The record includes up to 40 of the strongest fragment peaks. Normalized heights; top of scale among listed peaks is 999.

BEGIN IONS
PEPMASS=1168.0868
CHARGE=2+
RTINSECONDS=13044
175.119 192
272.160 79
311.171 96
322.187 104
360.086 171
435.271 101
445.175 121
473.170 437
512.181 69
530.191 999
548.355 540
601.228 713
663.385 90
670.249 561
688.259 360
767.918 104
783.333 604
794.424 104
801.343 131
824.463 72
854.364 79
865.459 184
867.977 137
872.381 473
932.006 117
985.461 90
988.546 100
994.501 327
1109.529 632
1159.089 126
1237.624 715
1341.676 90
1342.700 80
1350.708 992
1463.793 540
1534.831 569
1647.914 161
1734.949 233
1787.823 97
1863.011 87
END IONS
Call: C[+39.9949]SELGASLAILKDEAMDLLFR (0.70)
Peak assignments:
y_1: 175.119
y_2: 322.187
y_3: 435.271
y_4: 548.355
y_5: 663.385
y_6: 794.424
y_7: 865.459
y_8: 994.501
y_9: 1109.529
y_10: 1237.624
y_11: 1350.708
y_12: 1463.793
y_13: 1534.831
y_13^2: 767.918
y_14: 1647.914
y_14^2: 824.463
y_15: 1734.949
y_15^2: 867.977
y_17: 1863.011
y_17^2: 932.006
y_18^2: 988.546
b_3: 360.086
b_4: 473.170
b_5: 530.191
b_6: 601.228
b_7: 688.259
b_8: 801.343
b_9: 872.381
b_10: 985.461
b_13: 1341.676
b_17: 1787.823
b_5-H2O: 512.181
b_7-H2O: 670.249
b_8-H2O: 783.333
b_9-H2O: 854.364
a_4: 445.175
precursor-H2O^2: 1159.089
internal ASL: 272.160

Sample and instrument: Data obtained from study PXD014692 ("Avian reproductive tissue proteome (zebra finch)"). Source species: Taeniopygia guttata. Experimental condition: run type: fraction series; extract: RIPA buffer protein extract, SDS-PAGE in-gel tryptic digest. Proteins were digested with trypsin. Acquisition details: instrument Q Exactive, fragmentation HCD.